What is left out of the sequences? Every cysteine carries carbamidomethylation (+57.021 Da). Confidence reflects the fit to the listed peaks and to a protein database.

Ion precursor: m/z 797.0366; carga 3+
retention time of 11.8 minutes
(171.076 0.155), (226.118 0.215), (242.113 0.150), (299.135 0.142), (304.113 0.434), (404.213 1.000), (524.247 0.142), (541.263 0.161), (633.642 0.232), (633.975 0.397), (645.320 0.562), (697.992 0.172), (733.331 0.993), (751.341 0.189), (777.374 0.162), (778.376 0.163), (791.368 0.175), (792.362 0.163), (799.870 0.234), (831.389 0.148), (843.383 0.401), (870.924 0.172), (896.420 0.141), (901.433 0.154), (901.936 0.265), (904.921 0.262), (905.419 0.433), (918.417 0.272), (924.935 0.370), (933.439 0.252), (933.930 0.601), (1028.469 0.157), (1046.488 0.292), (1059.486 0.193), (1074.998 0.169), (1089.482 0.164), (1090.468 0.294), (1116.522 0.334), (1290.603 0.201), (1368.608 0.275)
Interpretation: GPSGPQGP[Oxidation]GGPP[Oxidation]GPKGNSGEP[Oxidation]GAP[Oxidation]GSK
Est. probability: 0.55
Competing matches: GPSGPQGP[Oxidation]GGPPGP[Oxidation]KGNSGEP[Oxidation]GAP[Oxidation]GSK [0.05]
The site of the modification is ambiguous.
Fragment matches for the first candidate:
y4: 404.213
b9-H2O: 733.331
y7: 645.320
b11: 905.419
y10: 918.417
y20++: 904.921
y21++: 933.439
b19-NH3++: 799.870
int. PQ: 226.118
b9: 751.341
y12: 1089.482
int. GP[Oxidation]: 171.076
b3: 242.113
y9: 831.389
b6: 524.247
b4: 299.135
y20-NH3++: 896.420

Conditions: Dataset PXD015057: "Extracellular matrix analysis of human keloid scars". The biological material was derived from Homo sapiens. The peptides come from proteins digested with trypsin. Which instrument? Q Exactive.